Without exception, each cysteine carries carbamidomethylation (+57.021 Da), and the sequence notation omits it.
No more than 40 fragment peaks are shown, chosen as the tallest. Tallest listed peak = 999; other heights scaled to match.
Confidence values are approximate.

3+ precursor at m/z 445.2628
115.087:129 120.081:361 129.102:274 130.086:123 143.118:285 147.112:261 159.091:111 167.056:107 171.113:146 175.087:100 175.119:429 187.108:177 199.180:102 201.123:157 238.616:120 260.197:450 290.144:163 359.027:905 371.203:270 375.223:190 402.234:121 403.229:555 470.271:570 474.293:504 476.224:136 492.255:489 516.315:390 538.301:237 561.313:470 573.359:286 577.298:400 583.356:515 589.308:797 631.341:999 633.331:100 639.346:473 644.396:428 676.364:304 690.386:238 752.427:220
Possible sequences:
- KYLDGIAVVDLK (confidence 0.99)
PTMs: none
Elemental formula: C62H104N14O18
Calculated mass: 1332.7653 Da
Precursor error: +0.9 ppm
Bond coverage: 7 of 11
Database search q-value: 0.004
Identified fragments:
y_1 +K	147.112
y_2 +L	260.197
y_3 +D	375.223
y_4 +V	474.293
y_5 +V	573.359
y_6 +A	644.396
b_5	577.298
b_6 +I	690.386
y_1-H2O	129.102
y_1-NH3	130.086

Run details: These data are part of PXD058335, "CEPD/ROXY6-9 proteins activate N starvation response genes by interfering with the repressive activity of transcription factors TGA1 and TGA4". The biological source of the sample is Arabidopsis thaliana. Sample conditions: strain: Col-0; material: root; treatment: biotin 150 µM, 1 h; extract: streptavidin pull-down of biotinylated proteins. Proteolysis was carried out with trypsin. MS used: Q Exactive HF. Fragment m/z values are singly charged equivalents where a charge could be assigned, and as recorded otherwise.